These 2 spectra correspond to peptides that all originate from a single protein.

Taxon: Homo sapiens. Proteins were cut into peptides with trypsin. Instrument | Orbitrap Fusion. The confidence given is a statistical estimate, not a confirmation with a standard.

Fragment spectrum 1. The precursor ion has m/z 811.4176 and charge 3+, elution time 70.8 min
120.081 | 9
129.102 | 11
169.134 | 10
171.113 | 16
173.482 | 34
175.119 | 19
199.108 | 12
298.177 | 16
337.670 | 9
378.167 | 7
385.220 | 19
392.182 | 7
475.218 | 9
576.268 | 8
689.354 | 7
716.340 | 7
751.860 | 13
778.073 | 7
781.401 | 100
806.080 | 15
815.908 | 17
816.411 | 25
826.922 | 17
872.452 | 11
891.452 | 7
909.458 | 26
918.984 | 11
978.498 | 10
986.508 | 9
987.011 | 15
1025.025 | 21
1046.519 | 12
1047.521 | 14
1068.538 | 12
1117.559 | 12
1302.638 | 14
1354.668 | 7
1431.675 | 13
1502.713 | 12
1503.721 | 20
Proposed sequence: TPVYDLLKAEGQAHQPNFTFR (99%)
Interpreted peaks:
175.119,y1
781.401,y6
909.458,y7
1046.519,y8
1117.559,y9
1302.638,y11
1431.675,y12
716.340,y12^2
1502.713,y13
751.860,y13^2
815.908,y14^2
872.452,y15^2
986.508,y17^2
199.108,b2
298.177,b3
576.268,b5
689.354,b6
891.452,y7-H2O
1047.521,b19-NH3^2
171.113,a2
378.167,internal VYD
392.182,internal YDL
475.218,internal PVYD
120.081,imm. F
816.411,y14^2 13C
987.011,y17^2 13C
1503.721,y13 13C

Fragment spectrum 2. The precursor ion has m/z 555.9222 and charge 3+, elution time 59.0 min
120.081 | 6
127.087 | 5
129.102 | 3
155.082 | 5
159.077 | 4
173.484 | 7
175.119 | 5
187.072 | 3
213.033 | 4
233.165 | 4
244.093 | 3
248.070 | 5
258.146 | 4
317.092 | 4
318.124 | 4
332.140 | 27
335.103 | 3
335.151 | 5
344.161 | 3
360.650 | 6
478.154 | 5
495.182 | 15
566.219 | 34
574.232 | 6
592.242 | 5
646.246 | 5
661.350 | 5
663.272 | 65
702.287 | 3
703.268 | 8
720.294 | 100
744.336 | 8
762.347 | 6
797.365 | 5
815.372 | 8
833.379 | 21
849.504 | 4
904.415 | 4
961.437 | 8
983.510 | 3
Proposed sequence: SC(+57.02)SLGSLGALGPAC(+57.02)C(+57.02)R (99%)
Interpreted peaks:
175.119,y1
335.151,y2
495.182,y3
566.219,y4
663.272,y5
332.140,y5^2
720.294,y6
360.650,y6^2
904.415,y8
961.437,y9
248.070,b2
335.103,b3
592.242,b6
762.347,b8
833.379,b9
318.124,y2-NH3
478.154,y3-NH3
646.246,y5-NH3
703.268,y6-NH3
317.092,b3-H2O
574.232,b6-H2O
744.336,b8-H2O
815.372,b9-H2O
127.087,internal GP-CO
155.082,internal GP
258.146,internal SLG

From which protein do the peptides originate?
RISC-loading complex subunit TARBP2 (TARBP2, Q15633).

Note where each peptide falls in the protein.
TPVYDLLKAEGQAHQPNFTFR (45-65), SCSLGSLGALGPACCR (281-296).

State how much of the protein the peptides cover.
37 of the 366 residues, or 10%.